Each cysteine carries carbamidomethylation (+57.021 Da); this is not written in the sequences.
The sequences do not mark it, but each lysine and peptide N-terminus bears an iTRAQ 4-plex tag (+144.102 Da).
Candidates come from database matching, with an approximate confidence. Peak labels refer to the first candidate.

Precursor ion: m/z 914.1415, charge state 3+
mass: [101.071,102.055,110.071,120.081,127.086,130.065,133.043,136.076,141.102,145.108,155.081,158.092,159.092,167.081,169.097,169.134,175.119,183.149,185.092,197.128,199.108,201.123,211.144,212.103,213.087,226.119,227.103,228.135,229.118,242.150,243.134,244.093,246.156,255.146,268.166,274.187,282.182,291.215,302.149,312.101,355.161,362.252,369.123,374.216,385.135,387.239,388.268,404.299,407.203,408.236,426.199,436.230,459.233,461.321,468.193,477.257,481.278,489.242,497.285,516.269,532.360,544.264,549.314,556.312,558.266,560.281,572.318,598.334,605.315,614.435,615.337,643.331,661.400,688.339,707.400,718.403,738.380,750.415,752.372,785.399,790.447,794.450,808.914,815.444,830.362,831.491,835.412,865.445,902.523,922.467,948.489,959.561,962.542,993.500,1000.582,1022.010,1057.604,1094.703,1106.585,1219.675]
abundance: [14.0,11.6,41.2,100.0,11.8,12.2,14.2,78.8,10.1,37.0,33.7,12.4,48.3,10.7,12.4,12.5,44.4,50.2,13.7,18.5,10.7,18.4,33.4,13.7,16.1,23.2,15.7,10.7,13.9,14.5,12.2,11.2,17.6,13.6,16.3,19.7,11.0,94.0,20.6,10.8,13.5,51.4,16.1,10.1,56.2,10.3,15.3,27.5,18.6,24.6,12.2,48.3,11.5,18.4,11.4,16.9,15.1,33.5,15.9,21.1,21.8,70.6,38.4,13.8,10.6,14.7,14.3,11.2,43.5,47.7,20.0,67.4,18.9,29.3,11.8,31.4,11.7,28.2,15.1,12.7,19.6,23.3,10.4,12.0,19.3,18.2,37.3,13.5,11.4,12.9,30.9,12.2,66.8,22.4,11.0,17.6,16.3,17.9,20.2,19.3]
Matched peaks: 175.119 = y1, 274.187 = y2, 750.415 = y6, 865.445 = y7, 993.500 = y8, 1106.585 = y9, 1219.675 = y10, 407.203 = b2, 544.264 = b3, 643.331 = b4, 158.092 = y1-NH3, 516.269 = a3, 615.337 = a4, 282.182 = PLA internal, 101.071 = immonium Q, 102.055 = immonium E, 110.071 = immonium H, 120.081 = immonium F, 145.108 = intact tag
Call: FDHVPLATPNGDILIQDLSFEVR (fairly high)
Mods: only the fixed ones; Chemical formula: C122[13C]3H194N31[15N]O37; Precursor mass error: -11.9 ppm; Cleavages seen: 10 of 22; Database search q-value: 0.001; Protein: ATP-binding cassette sub-family D member 3 (Abcd3, P55096); Species: Mus musculus; Observed mass: 2739.403 Da

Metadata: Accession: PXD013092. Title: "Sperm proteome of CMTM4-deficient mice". Sample from Mus musculus. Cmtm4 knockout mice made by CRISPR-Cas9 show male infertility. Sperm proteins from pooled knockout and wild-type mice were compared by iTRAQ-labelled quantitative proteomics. Sample details: material: sperm; itraq mix: Cmtm4 knockout and wild type. Digestion of the proteins employed trypsin. MS instrument: Q Exactive.